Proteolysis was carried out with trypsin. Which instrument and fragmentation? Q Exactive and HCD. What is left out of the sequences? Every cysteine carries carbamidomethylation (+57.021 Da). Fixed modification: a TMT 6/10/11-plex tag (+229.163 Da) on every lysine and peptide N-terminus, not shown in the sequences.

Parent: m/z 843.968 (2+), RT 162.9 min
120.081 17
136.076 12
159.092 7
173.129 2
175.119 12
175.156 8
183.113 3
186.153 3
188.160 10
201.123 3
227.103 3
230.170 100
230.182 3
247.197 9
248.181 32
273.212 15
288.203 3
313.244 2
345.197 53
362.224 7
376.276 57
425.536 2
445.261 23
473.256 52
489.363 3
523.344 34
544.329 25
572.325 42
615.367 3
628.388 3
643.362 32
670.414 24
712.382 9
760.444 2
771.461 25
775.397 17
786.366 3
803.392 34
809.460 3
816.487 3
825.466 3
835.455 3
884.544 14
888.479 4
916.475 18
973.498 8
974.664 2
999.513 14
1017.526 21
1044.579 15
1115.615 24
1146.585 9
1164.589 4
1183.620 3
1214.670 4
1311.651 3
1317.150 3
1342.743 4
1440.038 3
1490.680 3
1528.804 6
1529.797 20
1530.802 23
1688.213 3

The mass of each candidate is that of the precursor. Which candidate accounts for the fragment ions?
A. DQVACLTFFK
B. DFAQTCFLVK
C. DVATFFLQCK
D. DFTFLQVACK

Candidate A.

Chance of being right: 99%
Peak assignments:
- 230.170: tag ion
- 376.276: y1
- 345.197: b1
- 473.256: b2
- 572.325: b3
- 523.344: y2
- 803.392: b5
- 643.362: b4
- 771.461: y4
- 544.329: a3
- 670.414: y3
- 1115.615: y7
- 445.261: a2
- 1017.526: b7
- 916.475: b6
- 775.397: a5
- 120.081: Imm-F
- 1044.579: y6
- 999.513: b7-H2O
- 884.544: y5
- 1146.585: b8-H2O
- 888.479: a6
- 1214.670: y8
- 1164.589: b8
- 1342.743: y9
- 1311.651: b9
- 786.366: b5-NH3
- 835.455: precursor-NH3++
- 615.367: a4